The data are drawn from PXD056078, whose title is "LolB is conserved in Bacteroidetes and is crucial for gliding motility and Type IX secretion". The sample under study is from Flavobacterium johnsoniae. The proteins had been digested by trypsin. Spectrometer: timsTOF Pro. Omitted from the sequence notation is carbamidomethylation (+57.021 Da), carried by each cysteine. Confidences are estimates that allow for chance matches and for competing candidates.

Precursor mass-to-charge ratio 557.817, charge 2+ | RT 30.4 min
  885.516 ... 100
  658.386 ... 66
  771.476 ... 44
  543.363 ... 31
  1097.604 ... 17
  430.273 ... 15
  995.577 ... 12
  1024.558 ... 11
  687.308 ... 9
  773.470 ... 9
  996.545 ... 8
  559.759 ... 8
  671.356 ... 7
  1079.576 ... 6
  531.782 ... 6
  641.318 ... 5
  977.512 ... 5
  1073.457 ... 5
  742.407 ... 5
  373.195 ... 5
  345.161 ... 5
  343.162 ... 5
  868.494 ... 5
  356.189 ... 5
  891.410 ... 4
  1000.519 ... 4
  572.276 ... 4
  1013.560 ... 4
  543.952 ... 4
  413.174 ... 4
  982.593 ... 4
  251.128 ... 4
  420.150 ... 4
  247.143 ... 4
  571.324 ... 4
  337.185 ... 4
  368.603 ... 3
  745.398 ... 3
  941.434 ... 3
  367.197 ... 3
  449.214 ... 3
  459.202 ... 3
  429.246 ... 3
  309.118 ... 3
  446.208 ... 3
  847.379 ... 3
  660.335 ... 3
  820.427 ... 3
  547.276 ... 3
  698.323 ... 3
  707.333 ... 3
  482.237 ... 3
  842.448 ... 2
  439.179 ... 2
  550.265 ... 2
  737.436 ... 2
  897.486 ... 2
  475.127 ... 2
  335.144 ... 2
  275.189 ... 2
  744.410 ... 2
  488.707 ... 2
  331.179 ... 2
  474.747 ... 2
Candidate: TQNIDLGVVR
Probability correct: 99%
Modifications: none | Chemical formula: C47H83N15O16 | Matched intensity: 57% | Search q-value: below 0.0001 | Taxon: Flavobacterium johnsoniae | Order taken from the database: G7-R10
Peak assignments:
  885.516 ... 100 y8
  658.386 ... 66 y6
  771.476 ... 44 y7
  543.363 ... 31 y5
  1097.604 ... 17 none
  430.273 ... 15 y4
  995.577 ... 12 y9-H2O
  1024.558 ... 11 none
  687.308 ... 9 none
  773.470 ... 9 none
  996.545 ... 8 y9-NH3
  559.759 ... 8 none
  671.356 ... 7 none
  1079.576 ... 6 none
  531.782 ... 6 none
  641.318 ... 5 none
  977.512 ... 5 none
  1073.457 ... 5 none
  742.407 ... 5 none
  373.195 ... 5 none
  345.161 ... 5 none
  343.162 ... 5 internal NID
  868.494 ... 5 y8-NH3
  356.189 ... 5 none
  891.410 ... 4 none
  1000.519 ... 4 none
  572.276 ... 4 b5
  1013.560 ... 4 y9
  543.952 ... 4 none
  413.174 ... 4 none
  982.593 ... 4 none
  251.128 ... 4 none
  420.150 ... 4 none
  247.143 ... 4 none
  571.324 ... 4 none
  337.185 ... 4 none
  368.603 ... 3 none
  745.398 ... 3 none
  941.434 ... 3 none
  367.197 ... 3 none
  449.214 ... 3 none
  459.202 ... 3 none
  429.246 ... 3 none
  309.118 ... 3 none
  446.208 ... 3 none
  847.379 ... 3 none
  660.335 ... 3 none
  820.427 ... 3 none
  547.276 ... 3 none
  698.323 ... 3 none
  707.333 ... 3 none
  482.237 ... 3 none
  842.448 ... 2 none
  439.179 ... 2 none
  550.265 ... 2 none
  737.436 ... 2 none
  897.486 ... 2 none
  475.127 ... 2 none
  335.144 ... 2 none
  275.189 ... 2 none
  744.410 ... 2 none
  488.707 ... 2 none
  331.179 ... 2 none
  474.747 ... 2 none